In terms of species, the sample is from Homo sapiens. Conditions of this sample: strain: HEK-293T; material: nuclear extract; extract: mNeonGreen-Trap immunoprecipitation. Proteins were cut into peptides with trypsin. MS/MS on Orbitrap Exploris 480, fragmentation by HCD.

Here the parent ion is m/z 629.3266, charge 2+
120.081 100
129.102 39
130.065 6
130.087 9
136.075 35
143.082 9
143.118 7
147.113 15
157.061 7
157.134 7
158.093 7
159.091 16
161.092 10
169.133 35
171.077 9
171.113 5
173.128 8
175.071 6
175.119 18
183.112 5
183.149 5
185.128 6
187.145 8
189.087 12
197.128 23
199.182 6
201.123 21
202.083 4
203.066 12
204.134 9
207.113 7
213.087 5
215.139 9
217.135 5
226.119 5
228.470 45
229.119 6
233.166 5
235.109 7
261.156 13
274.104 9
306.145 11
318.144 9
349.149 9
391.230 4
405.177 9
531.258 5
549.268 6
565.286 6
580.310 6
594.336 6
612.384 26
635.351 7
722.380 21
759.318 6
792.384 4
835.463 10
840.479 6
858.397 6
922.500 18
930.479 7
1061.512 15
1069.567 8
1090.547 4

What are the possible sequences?
STFSISNFLNK - 99%

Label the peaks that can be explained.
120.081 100 imm F
129.102 39 y1-H2O
130.065 6 unassigned
130.087 9 y1-NH3
136.075 35 unassigned
143.082 9 unassigned
143.118 7 unassigned
147.113 15 y1
157.061 7 unassigned
157.134 7 unassigned
158.093 7 unassigned
159.091 16 unassigned
161.092 10 a2
169.133 35 unassigned
171.077 9 b2-H2O
171.113 5 unassigned
173.128 8 unassigned
175.071 6 unassigned
175.119 18 unassigned
183.112 5 unassigned
183.149 5 unassigned
185.128 6 unassigned
187.145 8 unassigned
189.087 12 b2
197.128 23 unassigned
199.182 6 unassigned
201.123 21 unassigned
202.083 4 unassigned
203.066 12 unassigned
204.134 9 unassigned
207.113 7 unassigned
213.087 5 unassigned
215.139 9 unassigned
217.135 5 unassigned
226.119 5 unassigned
228.470 45 unassigned
229.119 6 unassigned
233.166 5 unassigned
235.109 7 unassigned
261.156 13 y2
274.104 9 unassigned
306.145 11 unassigned
318.144 9 b3-H2O
349.149 9 internal SNF
391.230 4 unassigned
405.177 9 b4-H2O
531.258 5 unassigned
549.268 6 unassigned
565.286 6 unassigned
580.310 6 unassigned
594.336 6 unassigned
612.384 26 unassigned
635.351 7 y5
722.380 21 y6
759.318 6 unassigned
792.384 4 unassigned
835.463 10 y7
840.479 6 unassigned
858.397 6 unassigned
922.500 18 y8
930.479 7 unassigned
1061.512 15 unassigned
1069.567 8 y9
1090.547 4 unassigned

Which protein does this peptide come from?
Zinc finger and BTB domain-containing protein 5 (ZBTB5, O15062), residues 405 to 415.

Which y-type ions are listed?
y1, y2, y5, y6, y7, y8 and y9.

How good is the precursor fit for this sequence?
A theoretical m/z of 629.3273 puts the error at -1.2 ppm.

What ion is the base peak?
The ion imm F accounts for m/z 120.081: the immonium ion of phenylalanine.